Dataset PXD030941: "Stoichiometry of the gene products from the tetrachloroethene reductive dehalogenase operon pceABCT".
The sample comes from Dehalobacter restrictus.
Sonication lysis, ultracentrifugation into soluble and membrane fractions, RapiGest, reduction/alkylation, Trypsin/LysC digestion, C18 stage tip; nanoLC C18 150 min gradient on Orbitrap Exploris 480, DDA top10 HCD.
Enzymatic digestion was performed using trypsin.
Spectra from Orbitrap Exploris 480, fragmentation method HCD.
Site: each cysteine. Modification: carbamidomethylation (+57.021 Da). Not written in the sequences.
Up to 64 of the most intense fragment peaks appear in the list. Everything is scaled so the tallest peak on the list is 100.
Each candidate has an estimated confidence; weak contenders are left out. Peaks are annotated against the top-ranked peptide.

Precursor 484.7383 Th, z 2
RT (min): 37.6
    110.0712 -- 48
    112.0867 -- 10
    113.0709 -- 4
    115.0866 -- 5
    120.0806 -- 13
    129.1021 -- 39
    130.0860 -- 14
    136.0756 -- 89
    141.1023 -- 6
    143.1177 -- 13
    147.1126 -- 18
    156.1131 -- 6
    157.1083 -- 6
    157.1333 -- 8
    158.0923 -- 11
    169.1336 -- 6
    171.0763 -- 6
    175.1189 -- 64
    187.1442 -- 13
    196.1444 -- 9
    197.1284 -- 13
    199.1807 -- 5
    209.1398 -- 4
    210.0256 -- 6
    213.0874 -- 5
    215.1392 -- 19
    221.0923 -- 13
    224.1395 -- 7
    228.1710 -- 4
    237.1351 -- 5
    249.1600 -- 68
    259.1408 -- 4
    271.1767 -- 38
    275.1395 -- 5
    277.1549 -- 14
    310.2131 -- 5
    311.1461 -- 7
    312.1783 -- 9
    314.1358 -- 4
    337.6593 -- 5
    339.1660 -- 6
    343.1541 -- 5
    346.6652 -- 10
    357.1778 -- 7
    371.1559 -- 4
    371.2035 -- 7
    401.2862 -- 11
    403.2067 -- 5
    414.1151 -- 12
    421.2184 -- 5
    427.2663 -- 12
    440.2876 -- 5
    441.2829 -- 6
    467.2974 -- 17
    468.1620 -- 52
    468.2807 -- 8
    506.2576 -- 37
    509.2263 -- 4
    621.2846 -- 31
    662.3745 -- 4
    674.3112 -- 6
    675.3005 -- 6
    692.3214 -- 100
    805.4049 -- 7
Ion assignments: 175.1189: y1+ +R; 312.1783: y2+ +H; 506.2576: y4+ +GH; 621.2846: y5+ +D; 311.1461: y5++; 692.3214: y6+ +A; 346.6652: y6++; 805.4049: y7+ +I; 403.2067: y7++; 277.1549: b2+ +YI; 157.1083: y1-H2O+; 158.0923: y1-NH3+; 674.3112: y6-H2O+; 675.3005: y6-NH3+; 337.6593: y6-H2O++; 259.1408: b2-H2O+; 249.1600: a2+; 357.1778: int IADG; 110.0712: H immonium; 112.0867: R-NH3 immonium; 136.0756: Y immonium
Candidate: YIADGHHR - 0.99
Mods: none | Molecular formula: C42H61N15O12 | Intensity explained: 55% | From protein: DUF1015 family protein (GQ588_01345, A0A857DFU2) | Residues: 206-213 | Organism: Dehalobacter restrictus | Precursor neutral mass: 967.462 Da | Cleavage: one end was not made by the enzyme | Residues the ladder does not order: G5-H6